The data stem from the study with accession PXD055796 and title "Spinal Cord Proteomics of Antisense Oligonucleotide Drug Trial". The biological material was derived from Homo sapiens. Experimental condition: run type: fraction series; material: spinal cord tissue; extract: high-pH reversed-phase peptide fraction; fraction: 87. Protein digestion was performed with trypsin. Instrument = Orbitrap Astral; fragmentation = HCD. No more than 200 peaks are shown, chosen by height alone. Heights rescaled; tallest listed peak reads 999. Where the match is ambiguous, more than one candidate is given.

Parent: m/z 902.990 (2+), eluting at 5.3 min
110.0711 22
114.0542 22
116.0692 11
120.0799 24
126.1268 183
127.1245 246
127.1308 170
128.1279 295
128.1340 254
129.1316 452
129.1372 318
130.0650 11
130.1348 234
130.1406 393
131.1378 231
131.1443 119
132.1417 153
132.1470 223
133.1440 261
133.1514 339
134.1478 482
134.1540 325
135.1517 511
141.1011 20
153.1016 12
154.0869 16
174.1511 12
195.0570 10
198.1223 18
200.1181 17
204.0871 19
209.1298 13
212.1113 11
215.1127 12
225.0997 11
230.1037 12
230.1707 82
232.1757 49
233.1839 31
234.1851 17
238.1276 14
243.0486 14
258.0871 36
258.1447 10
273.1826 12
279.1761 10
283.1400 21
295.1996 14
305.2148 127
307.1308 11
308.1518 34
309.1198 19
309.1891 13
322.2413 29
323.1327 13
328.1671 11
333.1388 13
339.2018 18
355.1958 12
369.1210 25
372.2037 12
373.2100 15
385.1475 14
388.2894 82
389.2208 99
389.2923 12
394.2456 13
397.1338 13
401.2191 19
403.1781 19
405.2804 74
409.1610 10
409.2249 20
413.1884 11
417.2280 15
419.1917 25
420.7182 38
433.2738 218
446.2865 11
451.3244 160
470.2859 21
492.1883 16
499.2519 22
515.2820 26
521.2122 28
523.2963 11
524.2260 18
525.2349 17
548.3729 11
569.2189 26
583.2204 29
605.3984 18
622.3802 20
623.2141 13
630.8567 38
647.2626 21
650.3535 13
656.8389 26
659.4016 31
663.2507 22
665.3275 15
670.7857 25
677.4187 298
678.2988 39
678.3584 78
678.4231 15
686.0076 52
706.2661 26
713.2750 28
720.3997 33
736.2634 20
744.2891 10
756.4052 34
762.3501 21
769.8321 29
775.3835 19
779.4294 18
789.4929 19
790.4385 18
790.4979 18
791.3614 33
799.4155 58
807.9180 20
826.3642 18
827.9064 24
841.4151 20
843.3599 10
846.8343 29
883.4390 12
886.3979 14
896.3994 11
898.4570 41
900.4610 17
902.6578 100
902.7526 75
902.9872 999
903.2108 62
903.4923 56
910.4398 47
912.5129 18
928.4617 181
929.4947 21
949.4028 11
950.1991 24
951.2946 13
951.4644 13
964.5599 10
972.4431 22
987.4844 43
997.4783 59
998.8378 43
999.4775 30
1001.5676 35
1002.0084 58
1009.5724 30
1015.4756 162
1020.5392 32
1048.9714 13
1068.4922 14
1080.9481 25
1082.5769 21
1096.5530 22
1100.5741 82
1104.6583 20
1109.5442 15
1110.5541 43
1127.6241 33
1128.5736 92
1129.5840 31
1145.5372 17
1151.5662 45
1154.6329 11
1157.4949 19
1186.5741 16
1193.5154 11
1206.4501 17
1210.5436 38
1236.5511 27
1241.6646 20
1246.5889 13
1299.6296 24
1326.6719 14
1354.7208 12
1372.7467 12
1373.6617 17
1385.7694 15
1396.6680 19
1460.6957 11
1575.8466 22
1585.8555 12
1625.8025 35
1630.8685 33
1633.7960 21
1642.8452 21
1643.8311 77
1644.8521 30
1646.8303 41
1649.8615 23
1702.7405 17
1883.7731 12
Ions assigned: 451.3244 is y1 +K(+304.21); 677.4187 is y3 +PE; 964.5599 is y6 +SSL; 1127.6241 is y7 +Y; 1241.6646 is y8 +N; 433.2738 is b1 +(+304.21)-Q; 678.3584 is b3 +MN; 841.4151 is b4 +Y; 928.4617 is b5 +S; 1015.4756 is b6 +S; 1128.5736 is b7 +L; 659.4016 is y3-18; 1354.7208 is y9-18; 910.4398 is b5-18; 997.4783 is b6-18; 1110.5541 is b7-18; 405.2804 is a1; 650.3535 is a3; 900.4610 is a5; 987.4844 is a6; 1100.5741 is a7; 305.2148 is cleaved tag; 126.1268 is reporter ion; 127.1245 is reporter ion; 127.1308 is reporter ion; 128.1279 is reporter ion; 128.1340 is reporter ion; 129.1316 is reporter ion; 129.1372 is reporter ion; 130.1348 is reporter ion; 130.1406 is reporter ion; 131.1378 is reporter ion; 131.1443 is reporter ion; 132.1417 is reporter ion; 132.1470 is reporter ion; 133.1440 is reporter ion; 133.1514 is reporter ion; 134.1478 is reporter ion; 134.1540 is reporter ion; 135.1517 is reporter ion; 678.4231 is y3 isotope; 1129.5840 is b7 isotope
Assignment: (+304.21)-QMNYSSLPEK(+304.21) - high, 99%
Modified residues: a TMTpro tag on the N-terminus and a TMTpro tag on K10; Elemental formula: C67[13C]14H131N15[15N]4O24S; Intensity explained: 60%; Cleavages seen: 8 of 9; Protein match: Ras-related protein Rap-2c (RAP2C, Q9Y3L5); Position in protein: 163-172; Species: Homo sapiens; Observed mass: 1803.965 Da; Stretches of unproven order: P8-E9